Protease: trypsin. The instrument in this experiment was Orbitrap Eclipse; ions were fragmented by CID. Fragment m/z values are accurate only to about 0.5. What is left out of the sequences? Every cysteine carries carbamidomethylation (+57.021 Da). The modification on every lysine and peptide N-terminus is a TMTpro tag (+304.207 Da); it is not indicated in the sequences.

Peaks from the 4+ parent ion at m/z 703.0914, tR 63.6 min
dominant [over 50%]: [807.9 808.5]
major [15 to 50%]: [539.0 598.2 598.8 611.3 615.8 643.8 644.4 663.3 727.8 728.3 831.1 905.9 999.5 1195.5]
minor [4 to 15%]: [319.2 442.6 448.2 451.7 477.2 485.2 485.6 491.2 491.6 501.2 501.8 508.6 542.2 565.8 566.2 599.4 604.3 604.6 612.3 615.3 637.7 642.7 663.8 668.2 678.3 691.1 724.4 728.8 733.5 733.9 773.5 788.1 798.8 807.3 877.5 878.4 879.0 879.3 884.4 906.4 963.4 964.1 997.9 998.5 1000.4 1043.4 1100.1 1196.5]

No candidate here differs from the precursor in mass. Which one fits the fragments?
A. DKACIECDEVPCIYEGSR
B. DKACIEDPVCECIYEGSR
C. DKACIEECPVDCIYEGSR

Option C: DKACIEECPVDCIYEGSR. Matched b and y ions stand at 16 for A, 15 for B and 20 for C.

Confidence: 99%
Peak labels: y3 319.2; y4 448.2; b4++ 542.2; y10++ 598.2; y5 611.3; y5 13C 612.3; b6++ 663.3; y11++ 678.3; y6 724.4; b7++ 727.8; y12-H2O++ 733.9; y13++ 807.3; y7 884.4; b10++ 905.9; b11++ 963.4; y8 999.5; y8 13C 1000.4; b12++ 1043.4; b13++ 1100.1; y10 1195.5; y10 13C 1196.5